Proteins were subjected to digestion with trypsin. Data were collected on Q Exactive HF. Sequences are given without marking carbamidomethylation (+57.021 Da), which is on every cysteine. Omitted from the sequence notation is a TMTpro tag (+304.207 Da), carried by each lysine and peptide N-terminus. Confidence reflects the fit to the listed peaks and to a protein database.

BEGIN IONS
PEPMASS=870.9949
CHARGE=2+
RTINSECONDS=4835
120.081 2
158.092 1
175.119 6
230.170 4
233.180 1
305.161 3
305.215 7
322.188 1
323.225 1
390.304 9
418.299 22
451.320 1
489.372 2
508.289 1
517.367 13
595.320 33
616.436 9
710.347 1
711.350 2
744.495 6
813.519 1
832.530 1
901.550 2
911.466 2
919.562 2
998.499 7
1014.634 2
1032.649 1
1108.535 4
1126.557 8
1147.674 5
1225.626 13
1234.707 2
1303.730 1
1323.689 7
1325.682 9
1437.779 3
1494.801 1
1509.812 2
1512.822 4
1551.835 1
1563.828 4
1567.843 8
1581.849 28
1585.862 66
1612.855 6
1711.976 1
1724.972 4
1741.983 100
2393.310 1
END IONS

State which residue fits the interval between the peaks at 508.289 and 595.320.
The gap amounts to 87.031; the matching residue is serine (S) at residue mass 87.032.

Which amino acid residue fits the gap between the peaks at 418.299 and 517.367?
A difference of 99.068 is observed; it matches valine (V), residue mass 99.068.

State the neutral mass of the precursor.
1739.975 Da, obtained as 2 × (m/z − 1.00728).

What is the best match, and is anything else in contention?
LVVQSSIDSSVFR (prob. 99%)

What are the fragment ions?
imm. F 120.08, y1-NH3 158.09, y1 175.12, y2-NH3 305.16, cleaved tag 305.22, y2 322.19, a1 390.30, b1 418.30, a2 489.37, y4 508.29, b2 517.37, y5 595.32, b3 616.44, y6 710.35, b4 744.50, b5-H2O 813.52, y10-NH3 1108.54, y12 1323.69

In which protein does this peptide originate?
Mast/stem cell growth factor receptor (Kit, Q63116), residues 474 to 486.